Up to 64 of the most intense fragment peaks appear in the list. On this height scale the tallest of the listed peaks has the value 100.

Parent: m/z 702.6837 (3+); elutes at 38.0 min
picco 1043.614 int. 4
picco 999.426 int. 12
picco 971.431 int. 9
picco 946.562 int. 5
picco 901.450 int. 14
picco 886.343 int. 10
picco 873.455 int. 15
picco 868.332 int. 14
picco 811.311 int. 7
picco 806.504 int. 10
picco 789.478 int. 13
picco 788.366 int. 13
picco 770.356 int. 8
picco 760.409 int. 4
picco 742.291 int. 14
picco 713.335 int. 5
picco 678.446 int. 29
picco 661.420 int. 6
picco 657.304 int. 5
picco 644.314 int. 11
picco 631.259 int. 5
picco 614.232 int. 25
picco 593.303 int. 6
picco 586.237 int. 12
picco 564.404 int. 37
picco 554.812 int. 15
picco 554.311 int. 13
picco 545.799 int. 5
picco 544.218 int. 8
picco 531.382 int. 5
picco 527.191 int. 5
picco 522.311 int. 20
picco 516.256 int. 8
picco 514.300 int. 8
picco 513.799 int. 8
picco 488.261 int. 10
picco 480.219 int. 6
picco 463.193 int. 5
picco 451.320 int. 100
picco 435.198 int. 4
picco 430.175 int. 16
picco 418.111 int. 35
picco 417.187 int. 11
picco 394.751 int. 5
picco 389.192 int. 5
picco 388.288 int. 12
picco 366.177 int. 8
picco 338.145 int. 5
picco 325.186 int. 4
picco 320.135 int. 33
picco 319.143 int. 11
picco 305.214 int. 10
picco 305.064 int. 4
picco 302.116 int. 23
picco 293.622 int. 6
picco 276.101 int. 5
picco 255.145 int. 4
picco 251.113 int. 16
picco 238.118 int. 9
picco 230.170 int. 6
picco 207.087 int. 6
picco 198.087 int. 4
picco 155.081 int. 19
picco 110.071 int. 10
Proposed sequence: [+42.0106]-AHS[+79.9663]PVQSGLPGM[+15.9949]QNLK[+304.2071]
Confidence in the match: 99%
Modifications: acetylation on the N-terminus, phosphorylation on S3, oxidation on M12 and a TMTpro tag on K16; Theoretical neutral mass: 2105.0301 Da; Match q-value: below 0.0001; Protein match: Isoform A of Serine/threonine-protein kinase 24 (STK24, Q9Y6E0-2); Taxon: Homo sapiens; Neutral mass: 2105.029 Da
Assigned peaks: 451.320 (y1) | 564.404 (y2) | 678.446 (y3) | 806.504 (y4) | 554.311 (y7++) | 251.113 (b2) | 418.111 (b3) | 614.232 (b5) | 742.291 (b6) | 886.343 (b8) | 999.426 (b9) | 661.420 (y3-NH3) | 789.478 (y4-NH3) | 946.562 (y6-CH4SO) | 1043.614 (y7-CH4SO) | 522.311 (y7-CH4SO++) | 545.799 (y7-NH3++) | 320.135 (b3-H3PO4) | 417.187 (b4-H3PO4) | 516.256 (b5-H3PO4) | 644.314 (b6-H3PO4) | 811.311 (b7-H2O) | 366.177 (b7-H3PO4++) | 788.366 (b8-H3PO4) | 868.332 (b8-H2O) | 901.450 (b9-H3PO4) | 586.237 (a5) | 971.431 (a9) | 155.081 (internal PG) | 276.101 (internal M[+15.9949]Q) | 302.116 (internal PGM[+15.9949]) | 305.064 (internal HS[+79.9663]) | 325.186 (internal PVQ) | 430.175 (internal PGM[+15.9949]Q) | 544.218 (internal PGM[+15.9949]QN) | 657.304 (internal PGM[+15.9949]QNL) | 110.071 (immonium H) | 305.214 (cleaved tag) | 554.812 (y7++ iso1)

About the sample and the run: The sample was obtained from Homo sapiens. Experimental condition: strain: RPE1; material: cells; tmt mix: wild type and Cdh1 mutant, barasertib and untreated. Digestion was done with trypsin. Spectra from Orbitrap Eclipse, fragmentation method HCD.